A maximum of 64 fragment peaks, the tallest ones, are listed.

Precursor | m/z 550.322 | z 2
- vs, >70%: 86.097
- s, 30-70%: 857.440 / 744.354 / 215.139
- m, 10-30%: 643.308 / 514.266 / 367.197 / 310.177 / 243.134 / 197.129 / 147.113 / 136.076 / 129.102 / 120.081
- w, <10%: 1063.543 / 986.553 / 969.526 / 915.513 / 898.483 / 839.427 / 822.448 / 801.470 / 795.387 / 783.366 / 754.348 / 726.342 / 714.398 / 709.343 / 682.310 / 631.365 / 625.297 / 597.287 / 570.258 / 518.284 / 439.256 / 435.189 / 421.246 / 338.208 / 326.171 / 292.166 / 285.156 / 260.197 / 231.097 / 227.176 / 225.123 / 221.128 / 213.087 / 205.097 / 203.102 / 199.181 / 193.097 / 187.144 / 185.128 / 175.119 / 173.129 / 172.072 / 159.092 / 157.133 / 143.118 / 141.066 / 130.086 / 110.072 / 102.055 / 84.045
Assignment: LANGLLEELK
Confidence in the match: 99%
Runners-up: -
PTMs: none
Calculated mass: 1098.6285 Da
Explained intensity: 35%
Backbone bonds with an ion: 7 of 9
Measured neutral mass: 1098.629 Da
Peak assignments: 84.05 = immonium E-H2O, 86.10 = immonium L/I, 102.06 = immonium E, 129.10 = y1-H2O, 130.09 = y1-NH3, 147.11 = y1, 157.13 = a2, 185.13 = b2, 260.20 = y2, 285.16 = internal NGL, 518.28 = y4, 631.37 = y5, 801.47 = y7, 898.48 = y8-NH3, 915.51 = y8, 969.53 = y9-NH3, 986.55 = y9
Probably co-isolated: ELLTEFGYK (2+), giving 243.13 = b2, 310.18 = y2, 367.20 = y3, 514.27 = y4, 643.31 = y5, 744.35 = y6, 857.44 = y7

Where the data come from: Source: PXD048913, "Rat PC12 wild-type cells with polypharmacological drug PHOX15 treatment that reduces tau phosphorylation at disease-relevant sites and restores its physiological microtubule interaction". Organism(s): Rattus norvegicus. Enzyme: trypsin. MS used: Q Exactive.